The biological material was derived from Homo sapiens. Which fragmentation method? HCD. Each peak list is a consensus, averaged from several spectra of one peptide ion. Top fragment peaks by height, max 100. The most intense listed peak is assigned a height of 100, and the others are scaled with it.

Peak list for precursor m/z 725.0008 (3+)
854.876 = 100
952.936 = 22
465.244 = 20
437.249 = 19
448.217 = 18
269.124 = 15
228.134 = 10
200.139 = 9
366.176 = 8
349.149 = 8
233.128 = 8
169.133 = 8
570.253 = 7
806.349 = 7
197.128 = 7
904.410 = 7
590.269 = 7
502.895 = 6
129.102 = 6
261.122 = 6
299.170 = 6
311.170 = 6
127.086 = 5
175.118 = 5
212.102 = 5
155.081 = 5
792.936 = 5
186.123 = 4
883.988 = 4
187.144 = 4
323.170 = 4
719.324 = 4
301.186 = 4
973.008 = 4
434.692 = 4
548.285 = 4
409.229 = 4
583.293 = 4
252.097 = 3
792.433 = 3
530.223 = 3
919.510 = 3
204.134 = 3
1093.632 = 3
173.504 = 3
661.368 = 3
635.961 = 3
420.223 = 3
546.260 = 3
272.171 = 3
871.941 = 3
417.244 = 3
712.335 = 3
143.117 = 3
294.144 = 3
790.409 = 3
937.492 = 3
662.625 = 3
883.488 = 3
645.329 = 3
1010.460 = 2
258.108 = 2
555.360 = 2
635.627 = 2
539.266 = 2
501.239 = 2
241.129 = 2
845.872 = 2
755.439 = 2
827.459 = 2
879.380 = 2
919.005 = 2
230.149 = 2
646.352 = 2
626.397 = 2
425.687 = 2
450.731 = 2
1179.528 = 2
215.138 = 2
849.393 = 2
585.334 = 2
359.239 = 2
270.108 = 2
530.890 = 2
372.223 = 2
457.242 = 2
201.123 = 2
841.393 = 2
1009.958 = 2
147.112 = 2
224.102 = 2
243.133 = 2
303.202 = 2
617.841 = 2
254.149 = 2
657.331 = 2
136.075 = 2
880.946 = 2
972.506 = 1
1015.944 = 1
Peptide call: GPNPVPYPGDLGC(cam)HESSPHR (prob. 99%)
Modifications: carbamidomethylation on C13; Backbone bonds with an ion: 11 of 19; Protein: Keratinocyte proline-rich protein (KPRP, Q5T749); Order taken from the database: G1-P2, Y7-D10, L11-C13, P18-H19
Marked peaks: 127.09 [a2], 136.08 [immonium Y], 155.08 [b2], 169.13 [internal PV-CO], 175.12 [y1], 197.13 [internal PV], 212.10 [internal PN], 233.13 [internal PY-CO], 241.13 [a3], 252.10 [b3-NH3], 261.12 [internal PY], 269.12 [b3], 270.11 [internal PGD], 311.17 [internal NPV], 349.15 [b4-NH3], 366.18 [b4], 409.23 [y3], 437.25 [a5], 448.22 [b5-NH3], 457.24 [internal PVPY], 465.24 [b5], 530.22 [internal PYPGD], 583.29 [y5], 590.27 [y10^2+], 635.63 [y17^3+], 635.96 [y17^3+ isotope], 712.34 [y6], 719.32 [precursor-NH3^3+], 806.35 [y14^2+], 845.87 [y15-H2O^2+], 849.39 [y7], 854.88 [y15^2+], 904.41 [y16^2+], 952.94 [y17^2+], 1009.96 [y18^2+], 1010.46 [y18^2+ isotope], 1179.53 [y10]